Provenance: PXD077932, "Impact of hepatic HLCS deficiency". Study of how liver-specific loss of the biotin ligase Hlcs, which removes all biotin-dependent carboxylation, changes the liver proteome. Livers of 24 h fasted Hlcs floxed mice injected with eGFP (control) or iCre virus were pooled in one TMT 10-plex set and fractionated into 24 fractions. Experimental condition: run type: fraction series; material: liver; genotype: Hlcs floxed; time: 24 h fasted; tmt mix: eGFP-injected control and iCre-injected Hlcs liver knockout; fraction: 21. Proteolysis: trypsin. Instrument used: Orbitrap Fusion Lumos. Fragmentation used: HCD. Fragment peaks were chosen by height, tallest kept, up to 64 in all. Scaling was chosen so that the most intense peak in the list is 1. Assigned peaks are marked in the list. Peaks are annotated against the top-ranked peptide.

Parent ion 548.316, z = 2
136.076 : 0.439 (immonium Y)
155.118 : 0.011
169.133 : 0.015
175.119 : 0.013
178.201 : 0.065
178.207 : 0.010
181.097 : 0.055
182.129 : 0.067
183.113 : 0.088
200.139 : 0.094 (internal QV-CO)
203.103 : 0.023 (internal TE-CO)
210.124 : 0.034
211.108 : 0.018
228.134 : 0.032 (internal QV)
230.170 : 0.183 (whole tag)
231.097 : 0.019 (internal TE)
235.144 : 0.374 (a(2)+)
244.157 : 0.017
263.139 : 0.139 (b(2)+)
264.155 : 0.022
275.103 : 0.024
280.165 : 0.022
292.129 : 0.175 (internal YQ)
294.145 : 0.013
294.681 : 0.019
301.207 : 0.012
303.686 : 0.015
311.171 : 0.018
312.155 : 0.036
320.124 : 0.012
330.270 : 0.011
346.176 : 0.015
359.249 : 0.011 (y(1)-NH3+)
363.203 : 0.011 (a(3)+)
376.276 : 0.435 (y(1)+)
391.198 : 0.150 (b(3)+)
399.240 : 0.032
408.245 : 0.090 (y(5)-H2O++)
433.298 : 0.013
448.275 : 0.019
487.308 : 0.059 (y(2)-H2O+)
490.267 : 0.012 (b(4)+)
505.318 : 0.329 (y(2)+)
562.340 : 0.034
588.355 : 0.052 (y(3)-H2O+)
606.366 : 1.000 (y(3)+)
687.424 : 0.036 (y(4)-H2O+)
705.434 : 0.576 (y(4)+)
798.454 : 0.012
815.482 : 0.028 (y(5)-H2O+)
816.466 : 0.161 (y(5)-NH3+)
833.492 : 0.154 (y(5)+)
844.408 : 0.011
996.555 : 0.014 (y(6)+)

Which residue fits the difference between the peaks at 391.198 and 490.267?
Taking the difference yields 99.069, in agreement with valine (V), residue mass 99.068.

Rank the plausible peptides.
VYQVTEK(+229.16) (confidence 99%)

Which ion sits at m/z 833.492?
Assignment for m/z 833.492: y(5)+, i.e. the last 5 residues (QVTEK), charge 1+.